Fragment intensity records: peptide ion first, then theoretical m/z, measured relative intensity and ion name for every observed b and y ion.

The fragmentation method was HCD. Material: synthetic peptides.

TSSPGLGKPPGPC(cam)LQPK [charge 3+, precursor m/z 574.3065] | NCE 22
723.400,100.0 = y14²⁺
589.821,36.3 = y11²⁺
766.916,30.3 = y15²⁺
674.874,23.6 = y13²⁺
189.087,10.2 = b2
276.119,7.6 = b3
543.277,6.2 = b6
147.113,5.6 = y1
993.519,4.6 = y9
371.699,3.9 = y6²⁺
244.166,3.8 = y2

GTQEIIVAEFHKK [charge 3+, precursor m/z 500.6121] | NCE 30
759.415,100.0 = y6
147.113,81.2 = y1
858.483,80.1 = y7
159.076,69.7 = b2
486.287,65.9 = y8²⁺
429.745,40.6 = y7²⁺
688.378,39.4 = y5
607.351,37.8 = y10²⁺
671.380,32.4 = y11²⁺
971.567,31.5 = y8
613.314,27.0 = b11²⁺
380.211,21.6 = y6²⁺
642.346,21.0 = b6
542.829,20.0 = y9²⁺
275.208,19.1 = y2
287.135,15.8 = b3
559.335,13.0 = y4
412.267,10.8 = y3

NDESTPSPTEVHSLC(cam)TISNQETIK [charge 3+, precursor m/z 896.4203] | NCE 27
1071.031,100.0 = y19²⁺
230.077,20.7 = b2
1165.071,20.4 = y21²⁺
359.120,18.2 = b3
978.988,17.6 = y17²⁺
1121.555,14.7 = y20²⁺
1229.592,6.5 = y22²⁺
819.421,5.5 = y7
1022.504,5.2 = y18²⁺
446.152,4.4 = b4
1530.758,4.1 = y13
1193.583,3.7 = y10
1393.699,3.6 = y12
547.199,2.6 = b5
765.883,2.6 = y13²⁺
930.462,2.5 = y16²⁺
1306.667,2.4 = y11
1629.827,1.0 = y14
815.417,1.0 = y14²⁺
361.245,0.9 = y3
732.389,0.9 = y6
490.287,0.6 = y4

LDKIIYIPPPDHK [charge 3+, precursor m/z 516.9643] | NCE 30
690.357,100.0 = y6
746.445,69.9 = b6
593.304,69.1 = y5
345.682,52.8 = y6²⁺
633.361,27.1 = b11²⁺
496.251,22.3 = y4
284.172,17.2 = y2
859.529,16.6 = b7
583.381,16.4 = b5
470.297,12.1 = b4
297.156,11.4 = y5²⁺
229.118,7.3 = b2
147.113,6.3 = y1
357.213,4.6 = b3

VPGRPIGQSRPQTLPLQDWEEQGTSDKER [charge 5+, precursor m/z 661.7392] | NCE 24
744.426,100.0 = b14²⁺
740.321,88.9 = y12²⁺
606.615,73.2 = y15³⁺
804.350,50.5 = y13²⁺
496.620,50.2 = b14³⁺
682.807,44.0 = y11²⁺
909.419,43.9 = y15²⁺
687.884,37.2 = b13²⁺
589.768,32.6 = y10²⁺
849.494,26.9 = b16²⁺
792.385,21.5 = y7
525.247,20.8 = y9²⁺
339.208,15.2 = b7²⁺
860.892,14.2 = y14²⁺
197.128,14.2 = b2
971.037,13.8 = b18²⁺
634.315,13.7 = y5
644.310,12.2 = y16³⁺
458.925,12.1 = b13³⁺
460.725,12.0 = y8²⁺
175.119,10.3 = y1
920.443,9.5 = y8
647.694,8.1 = b18³⁺
455.541,7.3 = y11³⁺
547.283,6.3 = y4
536.569,6.0 = y13³⁺
432.257,6.0 = y3
1049.486,5.7 = y9
566.665,4.3 = b16³⁺
396.696,4.1 = y7²⁺
528.970,3.9 = b15³⁺
304.162,3.4 = y2
609.351,3.3 = b17³⁺
216.632,3.1 = y3²⁺

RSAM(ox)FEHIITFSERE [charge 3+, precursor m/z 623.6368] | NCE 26
438.195,100.0 = b7²⁺
494.737,61.0 = b8²⁺
881.436,45.0 = y7
768.352,34.0 = y6
551.279,28.3 = b9²⁺
667.305,13.5 = y5
875.383,11.7 = b7
994.520,10.7 = y8
738.324,10.2 = b6
601.803,10.1 = b10²⁺
566.293,9.6 = y9²⁺
520.236,6.9 = y4
148.060,4.9 = y1
609.281,3.1 = b5
304.162,2.6 = y2
462.213,1.9 = b4
1131.579,1.7 = y9
675.337,1.4 = b11²⁺
988.467,1.4 = b8
433.204,1.3 = y3
369.666,1.1 = b6²⁺
718.853,1.0 = b12²⁺
783.375,1.0 = b13²⁺
497.764,0.6 = y8²⁺
441.222,0.6 = y7²⁺
231.610,0.5 = b4²⁺
630.815,0.5 = y10²⁺
813.385,0.4 = y13²⁺

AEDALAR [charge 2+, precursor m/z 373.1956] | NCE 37
175.119,100.0 = y1
430.277,43.7 = y4
545.304,42.4 = y5
246.156,17.0 = y2
359.240,12.6 = y3
316.114,4.9 = b3
674.347,3.7 = y6

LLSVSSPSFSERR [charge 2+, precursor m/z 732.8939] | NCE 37
227.175,100.0 = b2
175.119,100.0 = y1
619.810,59.9 = y11²⁺
314.207,59.5 = b3
331.220,41.6 = y2
676.352,39.8 = y12²⁺
1052.512,32.0 = y9
439.728,30.9 = y7²⁺
576.294,28.9 = y10²⁺
965.480,26.7 = y8
1238.612,21.3 = y11
1290.669,9.6 = b12
526.760,9.6 = y9²⁺
483.244,7.4 = y8²⁺
781.395,6.4 = y6

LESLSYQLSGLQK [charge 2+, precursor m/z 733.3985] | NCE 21
1023.547,100.0 = y9
243.134,74.7 = b2
1223.663,70.7 = y11
936.515,57.9 = y8
532.309,48.4 = y5
773.452,45.4 = y7
330.166,41.0 = b3
645.393,35.4 = y6
612.335,35.0 = y11²⁺
445.277,33.9 = y4
1136.631,19.0 = y10
275.171,15.3 = y2
530.282,14.9 = b5
147.113,14.7 = y1
443.250,13.6 = b4
512.277,13.6 = y9²⁺
821.404,9.9 = b7
934.488,9.9 = b8
676.856,8.6 = y12²⁺
693.345,8.1 = b6
1021.520,6.6 = b9
1319.684,6.0 = b12
388.255,5.5 = y3
1191.626,5.0 = b11
568.819,3.5 = y10²⁺
1078.542,3.4 = b10
1352.706,2.7 = y12
468.761,1.4 = y8²⁺